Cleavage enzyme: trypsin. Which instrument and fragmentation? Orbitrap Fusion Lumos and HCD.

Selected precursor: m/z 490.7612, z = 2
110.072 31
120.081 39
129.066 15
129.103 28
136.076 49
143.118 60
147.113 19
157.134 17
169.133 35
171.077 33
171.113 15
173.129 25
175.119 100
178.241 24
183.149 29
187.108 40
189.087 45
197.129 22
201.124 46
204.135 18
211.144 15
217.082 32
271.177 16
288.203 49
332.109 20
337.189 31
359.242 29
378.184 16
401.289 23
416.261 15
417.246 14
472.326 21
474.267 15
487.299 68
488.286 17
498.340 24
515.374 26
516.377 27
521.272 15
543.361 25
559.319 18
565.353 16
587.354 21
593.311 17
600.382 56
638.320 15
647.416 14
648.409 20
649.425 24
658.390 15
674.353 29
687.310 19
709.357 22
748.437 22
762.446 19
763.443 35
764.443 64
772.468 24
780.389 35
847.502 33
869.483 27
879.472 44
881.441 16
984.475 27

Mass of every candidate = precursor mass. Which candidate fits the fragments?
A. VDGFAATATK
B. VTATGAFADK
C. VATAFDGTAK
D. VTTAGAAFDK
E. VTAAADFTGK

E - VTAAADFTGK.

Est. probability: 0.90
Matched peaks: b2 at 201.124 | y2-NH3 at 187.108 | immonium F at 120.081 | y8 at 780.389 | y1-H2O at 129.103 | a2 at 173.129 | y7 at 709.357 | y1 at 147.113 | y2 at 204.135 | y9 at 881.441 | y6 at 638.320